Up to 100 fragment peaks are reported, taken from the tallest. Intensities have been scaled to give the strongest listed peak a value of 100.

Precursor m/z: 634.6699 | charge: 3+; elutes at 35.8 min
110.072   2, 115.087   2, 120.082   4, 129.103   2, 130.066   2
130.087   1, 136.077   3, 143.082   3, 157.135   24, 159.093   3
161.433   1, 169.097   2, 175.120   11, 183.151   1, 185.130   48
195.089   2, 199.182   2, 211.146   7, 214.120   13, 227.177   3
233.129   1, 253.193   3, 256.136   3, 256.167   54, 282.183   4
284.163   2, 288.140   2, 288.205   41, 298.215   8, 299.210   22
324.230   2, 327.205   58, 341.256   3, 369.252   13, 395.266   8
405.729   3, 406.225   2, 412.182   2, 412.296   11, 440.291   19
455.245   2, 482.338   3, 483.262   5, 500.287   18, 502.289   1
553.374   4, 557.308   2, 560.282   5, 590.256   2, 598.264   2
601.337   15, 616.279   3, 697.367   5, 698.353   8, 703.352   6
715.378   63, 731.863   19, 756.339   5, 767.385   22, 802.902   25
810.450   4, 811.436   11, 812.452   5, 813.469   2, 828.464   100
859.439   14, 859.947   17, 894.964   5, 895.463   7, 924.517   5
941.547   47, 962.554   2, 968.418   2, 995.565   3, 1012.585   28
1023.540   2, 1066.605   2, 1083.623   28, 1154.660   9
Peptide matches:
1) LALAAGPALRPDMSYAER - very high, 99%
Theoretical neutral mass: 1900.9829 Da
Explained intensity: 29%
Bond coverage: 9 of 17
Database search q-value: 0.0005
Observed mass: 1900.988 Da
Order not fixed by the main ion series: P7-R10, P11-D12, M13-E17
Ions assigned: 175.120 (y1), 756.339 (y6), 968.418 (y8), 703.352 (y12(2+)), 731.863 (y13(2+)), 767.385 (y14(2+)), 802.902 (y15(2+)), 859.439 (y16(2+)), 894.964 (y17(2+)), 185.130 (b2), 298.215 (b3), 369.252 (b4), 440.291 (b5), 157.135 (a2), 341.256 (a4), 412.296 (a5), 282.183 (int. PAL), 136.077 (Imm-Y), 859.947 (y16(2+) 13C), 895.463 (y17(2+) 13C)
Likely also present: IAAAILNTPDLR (2+), giving 256.167 (b3), 288.205 (y2), 327.205 (b4), 500.287 (y4), 553.374 (b6), 601.337 (y5), 715.378 (y6), 828.464 (y7), 941.547 (y8), 1012.585 (y9), 1083.623 (y10), 1154.660 (y11)

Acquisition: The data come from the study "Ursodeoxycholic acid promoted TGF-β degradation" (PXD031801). Sample organism: Mus musculus. Sample conditions: strain: HEK293T; material: immunoprecipitate from cells. The peptides result from digestion with trypsin. Measured on Orbitrap Fusion Lumos (HCD).